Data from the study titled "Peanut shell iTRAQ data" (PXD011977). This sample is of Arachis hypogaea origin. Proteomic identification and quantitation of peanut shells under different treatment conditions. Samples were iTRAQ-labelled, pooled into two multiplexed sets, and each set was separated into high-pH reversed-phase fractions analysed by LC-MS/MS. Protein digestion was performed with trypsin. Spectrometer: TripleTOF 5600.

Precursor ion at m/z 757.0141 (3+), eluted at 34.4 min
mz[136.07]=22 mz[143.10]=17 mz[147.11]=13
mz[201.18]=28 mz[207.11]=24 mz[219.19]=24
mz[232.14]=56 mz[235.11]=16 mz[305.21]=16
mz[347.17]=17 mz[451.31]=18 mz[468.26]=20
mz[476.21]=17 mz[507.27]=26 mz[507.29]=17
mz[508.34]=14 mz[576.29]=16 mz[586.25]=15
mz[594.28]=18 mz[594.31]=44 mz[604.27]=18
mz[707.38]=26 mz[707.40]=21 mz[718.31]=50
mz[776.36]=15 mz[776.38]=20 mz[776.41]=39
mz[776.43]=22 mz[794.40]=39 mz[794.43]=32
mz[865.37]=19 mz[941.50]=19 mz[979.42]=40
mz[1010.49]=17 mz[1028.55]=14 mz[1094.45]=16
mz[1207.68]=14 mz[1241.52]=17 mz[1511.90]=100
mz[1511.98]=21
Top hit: [iTRAQ8plex]-SDSLSFSFDNFNQEDGR
ID confidence: 99%
Competing matches: none close
PTMs: an iTRAQ 8-plex tag on the N-terminus | Calculated monoisotopic mass: 2268.0238 Da | Precursor error: -1.5 ppm | Share of listed intensity explained: 52% | Bonds covered: 14 of 16 | Residues the ladder does not order: S1-D2, G16-R17
Annotated peaks:
mz[136.07]=22[?] mz[143.10]=17[?] mz[147.11]=13[?]
mz[201.18]=28[?] mz[207.11]=24[int. SF-28] mz[219.19]=24[?]
mz[232.14]=56[y2] mz[235.11]=16[int. SF] mz[305.21]=16[?]
mz[347.17]=17[y3] mz[451.31]=18[?] mz[468.26]=20[?]
mz[476.21]=17[y4] mz[507.27]=26[b2] mz[507.29]=17[?]
mz[508.34]=14[?] mz[576.29]=16[b3-18] mz[586.25]=15[y5-18]
mz[594.28]=18[?] mz[594.31]=44[b3] mz[604.27]=18[y5]
mz[707.38]=26[b4] mz[707.40]=21[?] mz[718.31]=50[y6]
mz[776.36]=15[?] mz[776.38]=20[?] mz[776.41]=39[b5-18]
mz[776.43]=22[?] mz[794.40]=39[?] mz[794.43]=32[b5]
mz[865.37]=19[y7] mz[941.50]=19[b6] mz[979.42]=40[y8]
mz[1010.49]=17[b7-18] mz[1028.55]=14[?] mz[1094.45]=16[y9]
mz[1207.68]=14[?] mz[1241.52]=17[y10] mz[1511.90]=100[?]
mz[1511.98]=21[?]